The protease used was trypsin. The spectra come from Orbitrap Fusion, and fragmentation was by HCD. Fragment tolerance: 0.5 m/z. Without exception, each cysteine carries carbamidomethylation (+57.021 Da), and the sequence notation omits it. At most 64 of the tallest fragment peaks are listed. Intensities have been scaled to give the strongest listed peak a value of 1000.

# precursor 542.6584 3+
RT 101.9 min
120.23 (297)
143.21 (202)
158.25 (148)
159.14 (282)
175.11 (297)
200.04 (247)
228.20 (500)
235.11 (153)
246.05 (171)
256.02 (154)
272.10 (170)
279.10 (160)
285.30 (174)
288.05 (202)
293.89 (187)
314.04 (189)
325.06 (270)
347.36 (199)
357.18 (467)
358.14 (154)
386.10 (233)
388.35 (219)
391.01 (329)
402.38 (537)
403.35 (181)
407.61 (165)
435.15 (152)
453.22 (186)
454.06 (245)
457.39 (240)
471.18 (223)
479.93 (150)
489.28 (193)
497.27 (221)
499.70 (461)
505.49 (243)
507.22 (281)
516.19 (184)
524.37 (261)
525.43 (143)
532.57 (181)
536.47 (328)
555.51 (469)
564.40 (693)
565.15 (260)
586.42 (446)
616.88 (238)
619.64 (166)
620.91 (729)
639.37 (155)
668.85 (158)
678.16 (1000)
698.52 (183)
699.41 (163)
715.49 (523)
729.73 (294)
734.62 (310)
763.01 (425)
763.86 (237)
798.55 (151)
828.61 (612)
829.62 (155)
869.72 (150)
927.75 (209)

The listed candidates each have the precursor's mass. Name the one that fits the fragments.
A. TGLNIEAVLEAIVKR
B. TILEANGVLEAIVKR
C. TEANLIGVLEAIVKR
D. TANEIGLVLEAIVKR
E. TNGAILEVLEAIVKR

Pick A, TGLNIEAVLEAIVKR. The b and y ion matches total 19 for A, 12 for B, 12 for C, 11 for D and 12 for E.

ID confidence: 99%
Peak assignments: b2 = 159.14, y1 = 175.11, y2-H2O = 285.30, y5 2+ = 293.89, b8-H2O 2+ = 391.01, y3 = 402.38, y3 iso1 = 403.35, y9 2+ = 499.70, y10 2+ = 564.40, y5 = 586.42, y11 2+ = 620.91, y12 2+ = 678.16, y6-NH3 = 698.52, y6 = 715.49, y13 2+ = 734.62, y14 2+ = 763.01, b8 = 798.55, y7 = 828.61, y7 iso1 = 829.62, y8 = 927.75